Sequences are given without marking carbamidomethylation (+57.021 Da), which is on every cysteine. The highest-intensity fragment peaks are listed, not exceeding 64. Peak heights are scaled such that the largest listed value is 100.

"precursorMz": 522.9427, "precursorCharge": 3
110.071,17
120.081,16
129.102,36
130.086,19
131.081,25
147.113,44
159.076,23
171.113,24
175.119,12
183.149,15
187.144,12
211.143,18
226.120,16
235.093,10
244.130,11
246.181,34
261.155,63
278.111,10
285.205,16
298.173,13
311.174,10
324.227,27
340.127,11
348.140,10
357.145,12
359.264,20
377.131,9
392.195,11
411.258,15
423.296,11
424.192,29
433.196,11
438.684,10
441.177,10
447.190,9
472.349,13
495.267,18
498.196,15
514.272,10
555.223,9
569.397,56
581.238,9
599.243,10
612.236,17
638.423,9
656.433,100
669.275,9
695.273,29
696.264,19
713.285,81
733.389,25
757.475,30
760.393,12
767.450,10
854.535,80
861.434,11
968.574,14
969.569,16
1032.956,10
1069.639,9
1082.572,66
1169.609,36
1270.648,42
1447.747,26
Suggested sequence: TGSDHTNPTSPLLVK
Est. probability: 0.99
Modifications: none; Chemical formula: C67H111N19O24; Monoisotopic mass: 1565.8049 Da; Precursor error: +0.9 ppm; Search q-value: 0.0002
Fragment matches: 110.07 imm H | 129.10 y1-H2O | 130.09 y1-NH3 | 131.08 a2 | 147.11 y1 | 159.08 b2 | 183.15 int(PL-CO) | 211.14 int(PL) | 246.18 y2 | 285.21 y5²⁺ | 298.17 int(SPL) | 324.23 int(PLL) | 340.13 int(SDH) | 348.14 b7-H2O²⁺ | 357.15 b7²⁺ | 359.26 y3 | 411.26 int(SPLL) | 423.30 int(PLLV) | 447.19 b9-H2O²⁺ | 472.35 y4 | 498.20 b5 | 569.40 y5 | 581.24 b6-H2O | 599.24 b6 | 638.42 y6-H2O | 656.43 y6 | 695.27 b7-H2O | 696.26 b7-NH3 | 713.29 b7 | 733.39 y14²⁺ | 757.48 y7 | 854.54 y8 | 968.57 y9 | 1069.64 y10 | 1447.75 y14-H2O

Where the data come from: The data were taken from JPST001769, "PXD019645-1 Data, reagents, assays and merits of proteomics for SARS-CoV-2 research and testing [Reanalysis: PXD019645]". Protease: trypsin. Measured on Orbitrap Fusion Lumos.